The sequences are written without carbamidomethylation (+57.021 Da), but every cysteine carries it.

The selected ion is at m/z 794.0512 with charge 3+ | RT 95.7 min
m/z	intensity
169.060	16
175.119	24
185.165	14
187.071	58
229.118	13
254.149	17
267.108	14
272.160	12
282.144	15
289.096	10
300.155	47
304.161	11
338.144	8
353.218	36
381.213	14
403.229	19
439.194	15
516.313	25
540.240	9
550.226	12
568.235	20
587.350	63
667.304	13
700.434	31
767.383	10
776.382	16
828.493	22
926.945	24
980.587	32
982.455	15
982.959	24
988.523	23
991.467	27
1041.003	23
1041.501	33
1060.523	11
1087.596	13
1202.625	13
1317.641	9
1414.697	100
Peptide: EGLVETAEHPDDVCQIALVER
ID confidence: high, 99%
Elemental formula: C100H162N28O37S
Error: -2.5 ppm
Species: Ruegeria pomeroyi
Order not fixed by the main ion series: E1-G2, T6-E8
What each peak is:
175.119: y1
304.161: y2
403.229: y3
516.313: y4
587.350: y5
700.434: y6
828.493: y7
988.523: y8
1087.596: y9
1202.625: y10
1317.641: y11
1414.697: y12
776.382: y13²⁺
926.945: y16²⁺
991.467: y17²⁺
1041.003: y18²⁺
187.071: b2
300.155: b3
767.383: y13-H2O²⁺
982.455: y17-H2O²⁺
982.959: y17-NH3²⁺
169.060: b2-H2O
282.144: b3-H2O
381.213: b4-H2O
272.160: a3
229.118: int. VE
267.108: int. EH
289.096: int. CQ
338.144: int. AEH
439.194: int. TAEH
1041.501: y18²⁺ M+1

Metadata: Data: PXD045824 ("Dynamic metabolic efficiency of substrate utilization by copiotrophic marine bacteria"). Species in the dataset: Alteromonas macleodii and Ruegeria pomeroyi DSS-3. The digesting enzyme was trypsin. Run on Orbitrap Fusion.